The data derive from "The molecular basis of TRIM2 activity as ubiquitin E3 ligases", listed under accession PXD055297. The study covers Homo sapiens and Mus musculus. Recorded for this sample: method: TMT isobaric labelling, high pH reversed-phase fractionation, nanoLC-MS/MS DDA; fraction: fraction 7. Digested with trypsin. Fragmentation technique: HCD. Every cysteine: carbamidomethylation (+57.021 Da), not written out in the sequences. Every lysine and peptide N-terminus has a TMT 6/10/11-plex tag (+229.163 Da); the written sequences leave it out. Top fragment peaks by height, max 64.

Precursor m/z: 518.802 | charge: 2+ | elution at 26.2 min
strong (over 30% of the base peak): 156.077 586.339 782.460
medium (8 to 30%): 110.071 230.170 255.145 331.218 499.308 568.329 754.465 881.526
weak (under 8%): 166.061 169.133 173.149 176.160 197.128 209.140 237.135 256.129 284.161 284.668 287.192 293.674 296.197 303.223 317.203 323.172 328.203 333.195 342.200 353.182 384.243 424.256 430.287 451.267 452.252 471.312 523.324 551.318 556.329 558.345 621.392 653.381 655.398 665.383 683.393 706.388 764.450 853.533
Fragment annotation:
y(1) +H	156.08
y(2) +V	255.15
y(4) +PV	451.27
y(7) +PAS	706.39
b(1) +T	331.22
b(3) +PA	499.31
b(4) +S	586.34
b(5) +P	683.39
b(6) +V	782.46
b(7) +V	881.53
y(2)-H2O	237.14
b(4)-H2O	568.33
b(5)-H2O	665.38
b(6)-H2O	764.45
a(1)	303.22
a(3)	471.31
a(4)	558.35
a(5)	655.40
a(6)	754.47
a(7)	853.53
internal PV-CO	169.13
internal PV	197.13
internal PAS	256.13
internal SPV	284.16
internal PVV	296.20
internal PASP	353.18
internal PASPV	452.25
internal PASPVV	551.32
immonium H	110.07
intact tag	230.17
Interpretation: TPASPVVH (0.99)
PTMs: only the fixed ones | Calculated mass: 1035.5916 Da | Share of listed intensity explained: 91% | Neutral mass: 1035.589 Da | Peptide ends: one end was not made by the enzyme | Order not shown by the fragments: P2-A3